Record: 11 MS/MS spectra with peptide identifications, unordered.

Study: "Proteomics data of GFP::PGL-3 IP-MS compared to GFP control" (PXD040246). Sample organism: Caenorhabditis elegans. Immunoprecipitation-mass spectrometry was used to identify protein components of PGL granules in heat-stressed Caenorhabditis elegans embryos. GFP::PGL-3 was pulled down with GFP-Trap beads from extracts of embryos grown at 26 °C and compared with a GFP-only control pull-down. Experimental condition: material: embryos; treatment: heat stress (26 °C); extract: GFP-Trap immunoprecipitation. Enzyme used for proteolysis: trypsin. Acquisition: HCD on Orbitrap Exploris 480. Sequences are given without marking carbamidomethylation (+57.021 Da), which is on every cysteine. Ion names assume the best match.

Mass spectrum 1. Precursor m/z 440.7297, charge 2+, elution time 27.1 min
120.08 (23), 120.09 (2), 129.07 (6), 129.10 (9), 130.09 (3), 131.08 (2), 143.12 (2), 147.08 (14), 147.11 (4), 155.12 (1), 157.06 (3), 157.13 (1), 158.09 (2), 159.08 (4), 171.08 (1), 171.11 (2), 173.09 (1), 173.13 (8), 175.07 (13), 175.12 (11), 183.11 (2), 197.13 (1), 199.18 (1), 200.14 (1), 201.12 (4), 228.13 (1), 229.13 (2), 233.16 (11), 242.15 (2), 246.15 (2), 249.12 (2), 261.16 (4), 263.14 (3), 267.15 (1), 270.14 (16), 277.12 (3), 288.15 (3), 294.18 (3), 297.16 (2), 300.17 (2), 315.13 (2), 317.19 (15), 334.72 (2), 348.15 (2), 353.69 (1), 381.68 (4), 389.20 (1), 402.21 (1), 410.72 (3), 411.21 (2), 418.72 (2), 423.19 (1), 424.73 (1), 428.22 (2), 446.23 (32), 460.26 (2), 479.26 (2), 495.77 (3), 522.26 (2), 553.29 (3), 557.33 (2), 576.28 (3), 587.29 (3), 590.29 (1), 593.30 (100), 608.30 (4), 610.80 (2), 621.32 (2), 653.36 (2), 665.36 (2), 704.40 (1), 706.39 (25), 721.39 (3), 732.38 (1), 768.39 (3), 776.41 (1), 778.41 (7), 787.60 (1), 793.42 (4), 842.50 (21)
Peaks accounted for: {"y5": 593.30, "y4": 446.23, "y6": 706.39, "Imm-F": 120.08, "b3-H2O": 270.14, "y3": 317.19, "a2": 147.08, "b2": 175.07, "internal-IF-CO": 233.16, "y1": 175.12, "internal-SI-CO": 173.13, "internal-SI": 201.12, "internal-IF": 261.16, "y7": 793.42, "internal-FE": 277.12, "b3": 288.15, "y5-NH3": 576.28, "b2-H2O": 157.06, "internal-FEA": 348.15, "y1-NH3": 158.09, "y5++": 297.16, "y3-NH3": 300.17, "y2": 246.15, "y4-H2O": 428.22, "y2-NH3": 229.13, "internal-SI-H2O": 183.11, "internal-FE-CO": 249.12, "y6++": 353.69}
First choice: SSIFEAAR - 99%
Mass error: -0.2 ppm | Residues whose order the peaks leave open: none

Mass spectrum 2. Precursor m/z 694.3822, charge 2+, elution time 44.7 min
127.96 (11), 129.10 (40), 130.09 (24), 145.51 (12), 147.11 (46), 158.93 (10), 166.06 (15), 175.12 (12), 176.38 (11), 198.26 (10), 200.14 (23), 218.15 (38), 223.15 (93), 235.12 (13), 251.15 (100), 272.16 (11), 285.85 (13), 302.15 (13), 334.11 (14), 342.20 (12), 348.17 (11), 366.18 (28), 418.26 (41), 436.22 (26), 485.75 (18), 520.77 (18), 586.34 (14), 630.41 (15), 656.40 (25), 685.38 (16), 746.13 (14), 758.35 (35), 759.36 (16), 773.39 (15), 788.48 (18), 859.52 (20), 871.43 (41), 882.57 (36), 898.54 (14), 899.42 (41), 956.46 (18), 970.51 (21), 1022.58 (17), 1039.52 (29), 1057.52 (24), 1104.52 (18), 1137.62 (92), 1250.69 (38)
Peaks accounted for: {"b2": 251.15, "a2": 223.15, "y11": 1137.62, "y1": 147.11, "b8": 871.43, "y4": 418.26, "y1-H2O": 129.10, "y2": 218.15, "y12": 1250.69, "b7": 758.35, "b10-H2O": 1039.52, "b3": 366.18, "b8++": 436.22, "y1-NH3": 130.09, "b10": 1057.52, "y2-H2O": 200.14, "y9": 859.52, "y8": 788.48, "b9++": 485.75, "y10": 1022.58, "precursor-H2O++": 685.38, "y6": 630.41, "internal-SAL": 272.16, "b3-H2O": 348.17}
First choice: HLDYASALVSIAK - 99%
Mass error: -0.6 ppm | Residues whose order the peaks leave open: S6-A7

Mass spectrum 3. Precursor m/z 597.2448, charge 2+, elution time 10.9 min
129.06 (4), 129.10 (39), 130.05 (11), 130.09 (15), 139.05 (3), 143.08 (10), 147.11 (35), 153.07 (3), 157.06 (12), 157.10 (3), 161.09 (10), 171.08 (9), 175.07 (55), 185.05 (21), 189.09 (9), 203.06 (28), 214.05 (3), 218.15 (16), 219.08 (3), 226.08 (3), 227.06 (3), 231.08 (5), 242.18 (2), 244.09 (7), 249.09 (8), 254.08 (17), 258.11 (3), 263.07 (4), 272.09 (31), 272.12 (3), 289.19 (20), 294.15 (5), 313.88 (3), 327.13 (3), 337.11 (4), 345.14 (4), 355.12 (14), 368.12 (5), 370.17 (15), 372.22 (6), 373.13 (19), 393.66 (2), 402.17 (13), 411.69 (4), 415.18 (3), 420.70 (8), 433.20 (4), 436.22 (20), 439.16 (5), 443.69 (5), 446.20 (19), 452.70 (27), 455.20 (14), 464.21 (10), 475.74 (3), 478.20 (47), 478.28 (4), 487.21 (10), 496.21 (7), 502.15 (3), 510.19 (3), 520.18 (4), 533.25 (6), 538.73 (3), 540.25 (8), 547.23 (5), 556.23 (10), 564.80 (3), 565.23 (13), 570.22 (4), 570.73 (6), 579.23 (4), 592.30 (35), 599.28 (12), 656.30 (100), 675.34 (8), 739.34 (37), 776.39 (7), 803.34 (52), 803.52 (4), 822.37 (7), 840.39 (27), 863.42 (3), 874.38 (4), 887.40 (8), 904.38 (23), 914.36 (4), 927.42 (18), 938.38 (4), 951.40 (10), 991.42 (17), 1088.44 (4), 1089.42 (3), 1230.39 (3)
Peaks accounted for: {"y6": 656.30, "a2": 175.07, "y7": 803.34, "y1-H2O": 129.10, "y7-CH4SO": 739.34, "y1": 147.11, "y6-CH4SO": 592.30, "b3-H2O": 272.09, "b2": 203.06, "y8-CH4SO": 840.39, "y8++": 452.70, "y8": 904.38, "b2-H2O": 185.05, "y3": 289.19, "y4": 436.22, "b4-H2O": 373.13, "y9-CH4SO": 927.42, "y9": 991.42, "y2": 218.15, "y7-CH4SO++": 370.17, "y1-NH3": 130.09, "y7++": 402.17, "y5": 599.28, "y9-CH4SO++": 464.21, "internal-ST-CO": 161.09, "internal-AA": 143.08, "y9-H2O++": 487.21, "internal-ST-H2O": 171.08, "internal-ST": 189.09, "y8-CH4SO++": 420.70, "internal-TM[Oxidation]": 249.09, "y9++": 496.21, "y4-CH4SO": 372.22, "internal-TM[Oxidation]-H2O": 231.08, "y8-H2O++": 443.69, "internal-M[Oxidation]GY": 368.12, "internal-GYM[Oxidation]A": 439.16, "internal-M[Oxidation]A": 219.08, "y7-NH3++": 393.66}
First choice: DSSTM[Oxidation]GYM[Oxidation]AAK - 99%
Mass error: +0.9 ppm | Residues whose order the peaks leave open: D1-S2

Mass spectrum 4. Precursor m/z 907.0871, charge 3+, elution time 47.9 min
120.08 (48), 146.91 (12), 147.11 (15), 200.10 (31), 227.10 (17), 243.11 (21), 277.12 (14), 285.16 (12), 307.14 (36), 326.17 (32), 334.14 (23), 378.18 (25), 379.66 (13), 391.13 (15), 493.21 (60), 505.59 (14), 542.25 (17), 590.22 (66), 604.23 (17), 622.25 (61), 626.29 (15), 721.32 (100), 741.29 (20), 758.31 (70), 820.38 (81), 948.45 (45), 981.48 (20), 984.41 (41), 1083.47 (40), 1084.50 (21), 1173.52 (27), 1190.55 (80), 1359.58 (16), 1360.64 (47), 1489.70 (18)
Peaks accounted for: {"y6": 721.32, "y7": 820.38, "y10": 1190.55, "b7": 758.31, "b5": 590.22, "y5": 622.25, "y4": 493.21, "Imm-F": 120.08, "y12": 1360.64, "y8": 948.45, "b9": 984.41, "b10": 1083.47, "y2": 307.14, "internal-PEV": 326.17, "b2": 200.10, "y10-NH3": 1173.52, "y3": 378.18, "internal-FEG": 334.14, "internal-NQ": 243.11, "y17++": 981.48, "b7-NH3": 741.29, "y13": 1489.70, "internal-PE": 227.10, "y5-H2O": 604.23, "b12": 1359.58, "y1": 147.11, "internal-ENM[Oxidation]": 391.13}
First choice: AQENM[Oxidation]PAPEVFEGINQQVVEDACK - 99%
Mass error: +4.8 ppm | Residues whose order the peaks leave open: A1-Q2, E3-M5, P6-A7, P8-E9, G13-I14, N15-Q16

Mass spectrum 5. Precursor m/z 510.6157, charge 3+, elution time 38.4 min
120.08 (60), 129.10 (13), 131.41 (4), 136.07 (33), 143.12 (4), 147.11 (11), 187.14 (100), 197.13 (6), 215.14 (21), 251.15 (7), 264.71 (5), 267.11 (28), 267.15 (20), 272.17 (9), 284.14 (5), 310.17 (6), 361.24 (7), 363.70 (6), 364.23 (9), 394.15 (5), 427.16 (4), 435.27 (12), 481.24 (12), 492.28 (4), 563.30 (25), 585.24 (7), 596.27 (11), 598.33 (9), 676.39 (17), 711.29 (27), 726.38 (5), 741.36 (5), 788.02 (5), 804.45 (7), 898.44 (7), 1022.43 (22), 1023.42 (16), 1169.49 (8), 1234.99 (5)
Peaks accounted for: {"Imm-Y": 136.07, "y5": 563.30, "y6": 676.39, "y1-H2O": 129.10, "b4": 435.27, "y1": 147.11, "b5": 598.33, "b3": 364.23, "b2": 251.15, "y3": 361.24, "y7": 804.45, "b6++": 363.70, "b6": 726.38}
First choice: LHIAYQQISDTIK - 99%
Mass error: +0.2 ppm | Residues whose order the peaks leave open: L1-H2, S9-D10, T11-I12

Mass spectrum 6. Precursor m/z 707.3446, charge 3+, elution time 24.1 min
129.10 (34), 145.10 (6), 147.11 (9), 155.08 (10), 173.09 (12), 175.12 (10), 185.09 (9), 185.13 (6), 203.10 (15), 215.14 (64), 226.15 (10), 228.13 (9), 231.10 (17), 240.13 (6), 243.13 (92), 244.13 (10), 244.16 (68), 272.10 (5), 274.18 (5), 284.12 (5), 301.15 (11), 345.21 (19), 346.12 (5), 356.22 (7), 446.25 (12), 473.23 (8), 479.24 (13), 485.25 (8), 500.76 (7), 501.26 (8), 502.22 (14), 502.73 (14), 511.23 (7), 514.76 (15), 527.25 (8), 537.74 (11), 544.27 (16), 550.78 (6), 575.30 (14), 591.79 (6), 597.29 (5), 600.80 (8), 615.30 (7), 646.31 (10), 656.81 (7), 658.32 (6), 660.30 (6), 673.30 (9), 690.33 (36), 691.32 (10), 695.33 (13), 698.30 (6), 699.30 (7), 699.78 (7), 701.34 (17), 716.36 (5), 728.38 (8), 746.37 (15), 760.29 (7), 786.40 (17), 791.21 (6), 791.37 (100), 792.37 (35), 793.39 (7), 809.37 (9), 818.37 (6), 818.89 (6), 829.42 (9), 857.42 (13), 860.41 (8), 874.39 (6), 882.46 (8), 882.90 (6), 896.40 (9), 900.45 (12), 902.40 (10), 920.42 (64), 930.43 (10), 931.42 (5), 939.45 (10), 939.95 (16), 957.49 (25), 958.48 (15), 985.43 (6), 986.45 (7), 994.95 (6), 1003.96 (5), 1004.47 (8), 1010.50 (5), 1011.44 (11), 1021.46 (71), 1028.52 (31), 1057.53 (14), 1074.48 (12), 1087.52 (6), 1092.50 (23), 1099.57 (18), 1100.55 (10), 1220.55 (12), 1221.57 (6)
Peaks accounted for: {"y7": 791.37, "b2": 243.13, "y9": 1021.46, "y2": 244.16, "a2": 215.14, "y8": 920.42, "y6": 690.33, "y1-H2O": 129.10, "b10": 1028.52, "b9": 957.49, "y10": 1092.50, "y3": 345.21, "b11": 1099.57, "internal-TE": 231.10, "precursor-H2O+++": 701.34, "y18++ isotope": 939.95, "b10++": 514.76, "internal-TT": 203.10, "y5": 575.30, "y9-NH3++": 502.73, "y9-H2O++": 502.22, "b9++": 479.24, "internal-TA": 173.09, "y12": 1220.55, "b8": 900.45, "y4": 446.25, "y10-H2O": 1074.48, "y10-H2O++": 537.74, "internal-TAGA": 301.15, "y8-H2O": 902.40, "b18-NH3++": 930.43, "internal-TA-H2O": 155.08, "y13++": 646.31, "y18++": 939.45, "y2-H2O": 226.15, "internal-TT-H2O": 185.09, "y16-H2O++": 809.37, "b7": 829.42, "y1": 147.11, "y6-NH3": 673.30, "y19++ isotope": 1004.47, "b6": 728.38, "b4": 485.25, "b8-H2O": 882.46, "b12++": 600.80, "y9++": 511.23, "b13-NH3++": 656.81, "b3": 356.22, "b12-H2O++": 591.79, "y17-NH3++": 874.39, "internal-TA-CO": 145.10, "y19-H2O++": 994.95, "y17++": 882.90, "b10-H2O": 1010.50, "y19++": 1003.96, "internal-ETD": 346.12}
First choice: LEIEKDTAGAATETDETTPK - 99%
Mass error: -2.3 ppm | Residues whose order the peaks leave open: K5-D6

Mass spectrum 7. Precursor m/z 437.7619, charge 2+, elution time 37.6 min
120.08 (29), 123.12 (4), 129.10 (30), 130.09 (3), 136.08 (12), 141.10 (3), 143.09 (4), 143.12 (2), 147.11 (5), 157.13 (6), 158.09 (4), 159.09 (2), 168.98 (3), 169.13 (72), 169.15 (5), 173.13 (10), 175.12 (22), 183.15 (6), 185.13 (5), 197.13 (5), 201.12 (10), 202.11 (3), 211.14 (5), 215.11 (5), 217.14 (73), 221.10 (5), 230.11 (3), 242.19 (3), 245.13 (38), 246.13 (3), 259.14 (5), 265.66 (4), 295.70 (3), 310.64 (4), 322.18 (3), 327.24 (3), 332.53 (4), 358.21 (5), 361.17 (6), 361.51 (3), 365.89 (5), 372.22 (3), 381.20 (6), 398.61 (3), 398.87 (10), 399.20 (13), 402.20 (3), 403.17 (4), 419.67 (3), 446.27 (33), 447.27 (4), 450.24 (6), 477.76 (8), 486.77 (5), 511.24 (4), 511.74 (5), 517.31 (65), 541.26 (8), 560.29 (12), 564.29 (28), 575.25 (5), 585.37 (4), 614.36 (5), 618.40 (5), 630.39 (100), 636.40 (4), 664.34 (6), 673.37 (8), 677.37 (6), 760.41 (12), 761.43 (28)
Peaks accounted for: {"y6": 630.39, "a2": 217.14, "y5": 517.31, "b2": 245.13, "y4": 446.27, "y7": 761.43, "y1": 175.12, "internal-LA-CO": 157.13, "y2-NH3": 259.14, "internal-LA": 185.13, "b3": 358.21, "y1-NH3": 158.09, "y3-NH3": 372.22}
First choice: LMLAGITR - 98%
Mass error: -1.6 ppm | Residues whose order the peaks leave open: G5-T7

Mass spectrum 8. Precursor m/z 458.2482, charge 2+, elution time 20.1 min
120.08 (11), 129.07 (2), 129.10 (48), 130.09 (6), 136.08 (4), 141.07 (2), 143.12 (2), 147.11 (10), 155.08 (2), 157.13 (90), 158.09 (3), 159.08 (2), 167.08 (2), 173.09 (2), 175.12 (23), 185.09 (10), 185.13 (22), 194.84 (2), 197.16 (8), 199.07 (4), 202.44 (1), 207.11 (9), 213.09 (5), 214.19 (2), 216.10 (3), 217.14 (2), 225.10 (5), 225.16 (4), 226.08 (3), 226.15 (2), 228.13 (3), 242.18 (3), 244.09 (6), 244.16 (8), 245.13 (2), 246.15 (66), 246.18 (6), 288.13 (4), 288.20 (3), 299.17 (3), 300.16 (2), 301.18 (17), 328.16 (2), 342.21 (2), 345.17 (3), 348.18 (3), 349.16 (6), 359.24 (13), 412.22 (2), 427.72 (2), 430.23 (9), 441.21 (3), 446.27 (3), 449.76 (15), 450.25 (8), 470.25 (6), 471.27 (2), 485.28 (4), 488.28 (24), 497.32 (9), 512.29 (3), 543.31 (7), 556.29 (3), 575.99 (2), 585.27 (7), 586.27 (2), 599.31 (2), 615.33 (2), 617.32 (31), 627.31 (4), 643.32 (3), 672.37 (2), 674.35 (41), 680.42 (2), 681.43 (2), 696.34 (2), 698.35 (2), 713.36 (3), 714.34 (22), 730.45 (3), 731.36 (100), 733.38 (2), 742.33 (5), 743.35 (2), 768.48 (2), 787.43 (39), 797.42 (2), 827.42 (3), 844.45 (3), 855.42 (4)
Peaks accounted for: {"y6": 731.36, "a2": 157.13, "y5": 617.32, "y4": 488.28, "y1": 175.12, "y6-NH3": 714.34, "b2": 185.13, "y3": 359.24, "internal-NE": 244.09, "y1-NH3": 158.09, "internal-LN": 228.13, "y7-NH3": 827.42, "b3": 299.17, "internal-NE-H2O": 226.08, "y7": 844.45, "y6-H2O": 713.36, "y2": 288.20, "internal-NE-CO": 216.10, "y5-H2O++": 300.16, "y3-NH3": 342.21, "y5-H2O": 599.31}
First choice: ALNEEALR - 99%
Mass error: -0.3 ppm | Residues whose order the peaks leave open: none

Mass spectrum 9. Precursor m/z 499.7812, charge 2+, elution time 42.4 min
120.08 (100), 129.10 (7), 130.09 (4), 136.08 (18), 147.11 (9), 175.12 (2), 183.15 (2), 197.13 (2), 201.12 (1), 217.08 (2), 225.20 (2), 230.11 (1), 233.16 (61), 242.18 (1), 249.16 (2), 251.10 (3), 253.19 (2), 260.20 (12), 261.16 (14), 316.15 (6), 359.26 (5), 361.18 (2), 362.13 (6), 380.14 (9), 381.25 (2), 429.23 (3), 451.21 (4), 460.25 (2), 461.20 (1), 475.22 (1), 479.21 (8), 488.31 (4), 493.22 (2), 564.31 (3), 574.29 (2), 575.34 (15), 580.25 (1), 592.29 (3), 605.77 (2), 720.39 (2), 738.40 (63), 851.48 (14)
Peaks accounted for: {"Imm-F": 120.08, "y6": 738.40, "a2": 233.16, "Imm-Y": 136.08, "y5": 575.34, "b2": 261.16, "y7": 851.48, "y2": 260.20, "internal-YSE": 380.14, "y1": 147.11, "internal-YSEV": 479.21, "y1-H2O": 129.10, "internal-YSE-H2O": 362.13, "internal-SEV": 316.15, "y3": 359.26, "y1-NH3": 130.09, "y4": 488.31, "internal-SEVL": 429.23, "internal-YS": 251.10, "internal-LYSE": 493.22, "y6-H2O": 720.39, "internal-SE": 217.08, "y2-H2O": 242.18}
First choice: FLYSEVLK - 99%
Mass error: -0.6 ppm | Residues whose order the peaks leave open: none

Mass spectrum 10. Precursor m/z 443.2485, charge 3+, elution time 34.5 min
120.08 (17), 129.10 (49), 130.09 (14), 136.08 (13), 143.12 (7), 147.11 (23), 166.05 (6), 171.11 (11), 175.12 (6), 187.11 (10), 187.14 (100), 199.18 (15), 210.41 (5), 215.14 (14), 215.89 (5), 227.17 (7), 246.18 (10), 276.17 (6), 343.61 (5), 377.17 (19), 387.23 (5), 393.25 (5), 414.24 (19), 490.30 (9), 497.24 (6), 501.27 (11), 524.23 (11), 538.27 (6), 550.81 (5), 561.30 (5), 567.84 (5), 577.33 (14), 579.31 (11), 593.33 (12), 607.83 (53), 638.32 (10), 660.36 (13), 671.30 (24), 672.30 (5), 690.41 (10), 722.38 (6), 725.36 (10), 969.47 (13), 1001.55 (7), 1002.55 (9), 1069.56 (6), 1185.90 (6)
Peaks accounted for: {"y12++": 607.83, "y1-H2O": 129.10, "y1": 147.11, "b5": 414.24, "Imm-F": 120.08, "y5": 577.33, "y1-NH3": 130.09, "b2": 171.11, "y11++": 579.31, "b6": 501.27, "y6": 690.41, "b7": 638.32, "y2": 246.18, "y4": 490.30, "y9 isotope": 1002.55, "y9": 1001.55, "a2": 143.12, "y3": 393.25, "y10++": 550.81}
First choice: IGGVSSHISPFVK - 99%
Mass error: -4.4 ppm | Residues whose order the peaks leave open: none

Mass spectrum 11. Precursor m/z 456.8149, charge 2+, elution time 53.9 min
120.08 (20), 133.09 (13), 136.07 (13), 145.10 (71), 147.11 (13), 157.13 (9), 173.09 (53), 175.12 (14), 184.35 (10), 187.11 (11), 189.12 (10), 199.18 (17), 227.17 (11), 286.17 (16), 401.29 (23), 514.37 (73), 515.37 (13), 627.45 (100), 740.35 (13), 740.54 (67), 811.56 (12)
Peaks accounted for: {"y5": 627.45, "y4": 514.37, "a2": 145.10, "y6": 740.54, "b2": 173.09, "y3": 401.29, "internal-IL-CO": 199.18, "b3": 286.17, "y1": 175.12, "internal-IL": 227.17}
First choice: TAILLILR - 99%
Mass error: -1.7 ppm | Residues whose order the peaks leave open: T1-A2